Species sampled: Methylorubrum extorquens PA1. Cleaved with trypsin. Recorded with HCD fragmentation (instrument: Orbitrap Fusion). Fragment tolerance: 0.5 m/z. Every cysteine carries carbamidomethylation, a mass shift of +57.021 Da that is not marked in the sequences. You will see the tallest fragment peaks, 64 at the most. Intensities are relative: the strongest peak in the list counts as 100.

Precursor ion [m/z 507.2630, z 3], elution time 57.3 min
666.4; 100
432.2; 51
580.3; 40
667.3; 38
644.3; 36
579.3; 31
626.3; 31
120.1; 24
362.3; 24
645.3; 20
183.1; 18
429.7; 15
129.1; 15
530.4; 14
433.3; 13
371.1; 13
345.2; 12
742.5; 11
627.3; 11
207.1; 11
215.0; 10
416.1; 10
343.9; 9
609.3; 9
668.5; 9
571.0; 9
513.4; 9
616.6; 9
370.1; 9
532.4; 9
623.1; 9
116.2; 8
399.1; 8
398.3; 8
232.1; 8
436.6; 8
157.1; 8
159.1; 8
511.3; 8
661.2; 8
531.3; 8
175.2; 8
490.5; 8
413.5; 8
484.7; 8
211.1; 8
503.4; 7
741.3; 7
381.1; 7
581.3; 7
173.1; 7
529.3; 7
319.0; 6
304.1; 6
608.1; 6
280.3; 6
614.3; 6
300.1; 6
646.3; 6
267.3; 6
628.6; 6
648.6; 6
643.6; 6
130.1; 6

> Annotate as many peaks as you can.
120.1: Imm-F
173.1: y3++
175.2: y1+
211.1: b2-H2O+
232.1: y2+
345.2: y3+
362.3: b7-H2O++
371.1: b7++
432.2: y4+
433.3: y4+ M+1
511.3: b5-H2O+
529.3: b5+
579.3: y5+
626.3: b6-H2O+
644.3: b6+
645.3: b6+ M+1
666.4: y6+
667.3: y6+ M+1
741.3: b7+

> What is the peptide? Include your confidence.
{"EVKGDDPLSFSIGR": "99%"}